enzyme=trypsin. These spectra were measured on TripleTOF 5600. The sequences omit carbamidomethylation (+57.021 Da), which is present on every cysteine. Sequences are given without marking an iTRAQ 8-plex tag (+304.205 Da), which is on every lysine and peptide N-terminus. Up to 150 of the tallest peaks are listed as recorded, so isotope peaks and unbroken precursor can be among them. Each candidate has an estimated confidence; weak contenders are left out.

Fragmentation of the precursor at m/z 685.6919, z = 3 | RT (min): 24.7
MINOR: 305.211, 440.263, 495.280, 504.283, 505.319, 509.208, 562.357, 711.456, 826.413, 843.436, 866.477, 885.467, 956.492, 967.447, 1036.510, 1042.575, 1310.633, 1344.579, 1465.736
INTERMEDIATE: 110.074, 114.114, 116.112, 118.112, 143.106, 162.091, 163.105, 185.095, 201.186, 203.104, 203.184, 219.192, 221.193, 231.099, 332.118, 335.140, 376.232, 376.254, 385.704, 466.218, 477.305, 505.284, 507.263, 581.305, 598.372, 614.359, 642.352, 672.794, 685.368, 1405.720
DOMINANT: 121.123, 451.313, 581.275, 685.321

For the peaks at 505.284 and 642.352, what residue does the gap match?
Here the gap is 137.068, a match for histidine (H) with its residue mass of 137.059.

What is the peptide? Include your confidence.
AEHQQDSEDLFK (very strong)

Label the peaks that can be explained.
114.114 = reporter, 116.112 = reporter, 118.112 = reporter, 305.211 = tag ion, 376.254 = b1, 385.704 = b4 2+, 451.313 = y1, 505.284 = b2, 509.208 = int. HQQD, 598.372 = y2, 614.359 = a3, 642.352 = b3, 672.794 = b9 2+, 711.456 = y3, 1042.575 = y6, 1344.579 = b9